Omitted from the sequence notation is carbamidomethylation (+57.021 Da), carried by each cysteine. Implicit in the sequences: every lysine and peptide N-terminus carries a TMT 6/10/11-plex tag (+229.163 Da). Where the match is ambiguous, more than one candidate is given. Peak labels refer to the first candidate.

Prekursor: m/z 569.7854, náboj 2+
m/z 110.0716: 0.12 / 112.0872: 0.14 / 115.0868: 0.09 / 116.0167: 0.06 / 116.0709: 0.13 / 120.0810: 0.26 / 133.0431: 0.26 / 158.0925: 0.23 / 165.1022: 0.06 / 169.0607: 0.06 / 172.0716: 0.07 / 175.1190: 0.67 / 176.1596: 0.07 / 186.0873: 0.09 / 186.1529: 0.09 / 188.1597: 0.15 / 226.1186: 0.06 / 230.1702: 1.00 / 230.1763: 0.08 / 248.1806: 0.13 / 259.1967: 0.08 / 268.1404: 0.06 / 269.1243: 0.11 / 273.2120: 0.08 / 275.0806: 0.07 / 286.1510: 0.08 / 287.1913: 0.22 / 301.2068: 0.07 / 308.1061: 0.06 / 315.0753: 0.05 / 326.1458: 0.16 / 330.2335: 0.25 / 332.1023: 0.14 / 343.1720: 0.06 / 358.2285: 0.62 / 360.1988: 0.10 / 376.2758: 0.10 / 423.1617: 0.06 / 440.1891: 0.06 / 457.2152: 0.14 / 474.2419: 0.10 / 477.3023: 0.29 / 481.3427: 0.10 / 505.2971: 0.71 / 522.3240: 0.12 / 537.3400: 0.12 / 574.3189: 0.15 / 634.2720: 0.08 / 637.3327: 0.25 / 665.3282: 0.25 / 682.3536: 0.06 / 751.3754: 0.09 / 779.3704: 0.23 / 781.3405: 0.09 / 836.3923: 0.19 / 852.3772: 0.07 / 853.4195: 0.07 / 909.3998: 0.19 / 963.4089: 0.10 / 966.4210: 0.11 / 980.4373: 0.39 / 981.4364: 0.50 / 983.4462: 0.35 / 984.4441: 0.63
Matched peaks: y1 +R at 175.1190, y3 +GQ at 360.1988, y4 +N at 474.2419, y5 +C at 634.2720, y6 +F at 781.3405, y7 +A at 852.3772, b1 +G at 287.1913, b2 +A at 358.2285, b3 +F at 505.2971, b4 +C at 665.3282, b5 +N at 779.3704, b6 +G at 836.3923, y1-NH3 at 158.0925, y2-NH3 at 286.1510, y3-NH3 at 343.1720, y4-NH3 at 457.2152, a1 at 259.1967, a2 at 330.2335, a3 at 477.3023, a4 at 637.3327, a5 at 751.3754, int NG at 172.0716, int GQ at 186.0873, int CN at 275.0806, int FC at 308.1061, int CNG at 332.1023, Imm-R-NH3 at 112.0872, Imm-F at 120.0810, Imm-C(cam) at 133.0431, whole tag at 230.1702
Sequence: GAFCNGQR
Confidence: 99%
Competing matches: -
Error: +0.9 ppm; Intensity explained: 59%; Cleavages seen: 7 of 7; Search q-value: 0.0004; Taxon: Homo sapiens; Order not fixed by the main ion series: none

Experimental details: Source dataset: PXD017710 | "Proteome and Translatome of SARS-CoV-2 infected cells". The specimen is from Homo sapiens. Experimental condition: run type: fraction series; material: cells; fraction: 5. The digesting enzyme was trypsin. The peptide ions were fragmented by HCD; the mass spectrometer was Q Exactive HF.